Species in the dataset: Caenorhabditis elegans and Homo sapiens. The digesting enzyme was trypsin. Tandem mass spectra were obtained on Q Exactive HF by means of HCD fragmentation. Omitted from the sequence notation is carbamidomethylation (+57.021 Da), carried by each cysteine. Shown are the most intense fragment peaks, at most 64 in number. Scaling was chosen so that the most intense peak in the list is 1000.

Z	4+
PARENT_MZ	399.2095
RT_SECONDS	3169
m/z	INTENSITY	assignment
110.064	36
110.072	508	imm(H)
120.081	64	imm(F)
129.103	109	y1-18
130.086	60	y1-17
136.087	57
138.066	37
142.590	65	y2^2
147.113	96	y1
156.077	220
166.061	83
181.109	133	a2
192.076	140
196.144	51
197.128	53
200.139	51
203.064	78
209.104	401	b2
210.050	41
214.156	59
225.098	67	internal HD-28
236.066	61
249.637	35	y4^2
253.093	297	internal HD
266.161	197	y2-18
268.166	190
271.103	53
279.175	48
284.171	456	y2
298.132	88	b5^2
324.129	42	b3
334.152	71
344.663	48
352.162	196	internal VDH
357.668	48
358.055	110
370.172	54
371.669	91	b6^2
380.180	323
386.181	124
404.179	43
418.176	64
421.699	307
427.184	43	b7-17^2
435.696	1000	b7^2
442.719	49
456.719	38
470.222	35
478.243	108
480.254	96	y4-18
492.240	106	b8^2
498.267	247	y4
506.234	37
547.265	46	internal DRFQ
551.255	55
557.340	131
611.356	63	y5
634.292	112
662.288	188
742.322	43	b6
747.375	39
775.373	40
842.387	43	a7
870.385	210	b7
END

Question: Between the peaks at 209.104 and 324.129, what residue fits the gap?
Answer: With a residue mass of 115.027, aspartate (D) matches the gap of 115.025.

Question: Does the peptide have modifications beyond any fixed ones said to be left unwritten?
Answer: No, nothing to report.

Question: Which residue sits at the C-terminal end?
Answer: Lysine, i.e. K.

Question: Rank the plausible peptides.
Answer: AHDDRFQIIVDHK
Match confidence: 99%

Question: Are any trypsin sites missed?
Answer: The number of missed sites is 1: after R5.

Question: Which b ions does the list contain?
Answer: b2, b3, b5, b6, b7 and b8.

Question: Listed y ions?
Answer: y1, y2, y4 and y5.

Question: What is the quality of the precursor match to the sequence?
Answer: A theoretical m/z of 399.2088 puts the error at +1.9 ppm.